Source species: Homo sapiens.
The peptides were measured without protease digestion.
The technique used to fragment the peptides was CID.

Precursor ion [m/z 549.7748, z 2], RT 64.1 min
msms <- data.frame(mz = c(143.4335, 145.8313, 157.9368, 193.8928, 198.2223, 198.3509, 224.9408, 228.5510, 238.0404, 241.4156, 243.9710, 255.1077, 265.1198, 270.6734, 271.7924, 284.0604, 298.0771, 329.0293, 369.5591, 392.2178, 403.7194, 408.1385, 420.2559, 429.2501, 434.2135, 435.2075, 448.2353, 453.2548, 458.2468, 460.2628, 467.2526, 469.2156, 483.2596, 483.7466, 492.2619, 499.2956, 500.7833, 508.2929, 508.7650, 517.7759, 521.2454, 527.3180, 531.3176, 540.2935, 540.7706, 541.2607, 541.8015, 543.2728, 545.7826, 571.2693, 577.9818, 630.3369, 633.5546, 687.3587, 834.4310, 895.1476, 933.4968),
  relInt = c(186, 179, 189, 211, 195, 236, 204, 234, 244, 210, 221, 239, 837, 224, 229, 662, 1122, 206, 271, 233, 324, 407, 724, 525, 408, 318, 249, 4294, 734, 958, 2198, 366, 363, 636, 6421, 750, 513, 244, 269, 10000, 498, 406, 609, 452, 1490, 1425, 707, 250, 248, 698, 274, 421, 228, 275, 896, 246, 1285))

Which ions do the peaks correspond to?
y2 at 265.12 | y4 at 469.22 | y8^2 at 492.26 | b4 at 499.30 | b5 at 630.34 | b6 at 687.36 | b7 at 834.43 | b8 at 933.50 | b8^2 at 467.25 | y8-CH4SO^2 at 460.26 | y8-NH3^2 at 483.75 | b2-NH3 at 255.11 | b8-H2O^2 at 458.25 | precursor-CH4SO^2 at 517.78 | precursor-H2O^2 at 540.77 | precursor-NH3^2 at 541.26 | MGFV internal at 435.21

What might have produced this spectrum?
#1 DRVKMGFVM[Oxidation] | almost certain, 99%

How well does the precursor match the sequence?
Taking 549.7754 as the calculated m/z, the error equals -1.0 ppm.

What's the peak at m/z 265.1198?
The peak at m/z 265.1198 is assigned to y2, which represents the last 2 residues (VM), charge 1+.